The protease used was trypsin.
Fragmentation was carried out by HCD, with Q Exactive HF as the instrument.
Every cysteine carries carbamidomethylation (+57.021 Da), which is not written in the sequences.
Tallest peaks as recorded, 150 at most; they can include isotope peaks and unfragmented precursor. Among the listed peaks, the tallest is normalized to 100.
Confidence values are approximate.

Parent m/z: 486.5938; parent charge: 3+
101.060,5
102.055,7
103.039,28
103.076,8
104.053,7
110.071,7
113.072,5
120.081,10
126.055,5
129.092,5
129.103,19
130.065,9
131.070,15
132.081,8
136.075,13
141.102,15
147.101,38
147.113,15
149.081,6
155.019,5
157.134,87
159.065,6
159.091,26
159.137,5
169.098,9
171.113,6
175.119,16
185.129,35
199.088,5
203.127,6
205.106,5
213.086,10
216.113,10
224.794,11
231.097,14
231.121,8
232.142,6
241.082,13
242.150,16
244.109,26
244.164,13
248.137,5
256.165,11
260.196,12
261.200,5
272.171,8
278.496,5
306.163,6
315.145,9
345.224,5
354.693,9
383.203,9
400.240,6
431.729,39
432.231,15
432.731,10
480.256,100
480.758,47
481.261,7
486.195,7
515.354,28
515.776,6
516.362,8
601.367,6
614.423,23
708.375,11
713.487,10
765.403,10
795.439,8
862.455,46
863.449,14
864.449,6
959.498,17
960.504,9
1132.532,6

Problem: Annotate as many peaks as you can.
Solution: 175.119 y1 | 232.142 y2 | 345.224 y3 | 306.163 y5 2+ | 708.375 y6 | 354.693 y6 2+ | 765.403 y7 | 383.203 y7 2+ | 862.455 y8 | 431.729 y8 2+ | 959.498 y9 | 480.256 y9 2+ | 515.776 y10 2+ | 185.129 b2 | 242.150 b3 | 157.134 a2 | 141.102 AP-CO internal | 169.098 AP internal | 171.113 LG internal | 216.113 GW-CO internal | 244.109 GW internal | 315.145 GWA internal | 102.055 Imm-E | 110.071 Imm-H | 159.091 Imm-W | 432.231 y8 2+ 13C | 432.731 y8 2+ 13C2 | 480.758 y9 2+ 13C | 481.261 y9 2+ 13C2 | 960.504 y9 13C

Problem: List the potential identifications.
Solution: ALGWAPPGPHELGR
P(correct): 99%

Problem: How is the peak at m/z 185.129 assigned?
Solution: Ion: b2. m/z: 185.129. Corresponds to the first 2 residues (AL), charge 1+.

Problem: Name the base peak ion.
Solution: m/z 480.256 corresponds to y9 2+, i.e. the last 9 residues (PPGPHELGR), charge 2+.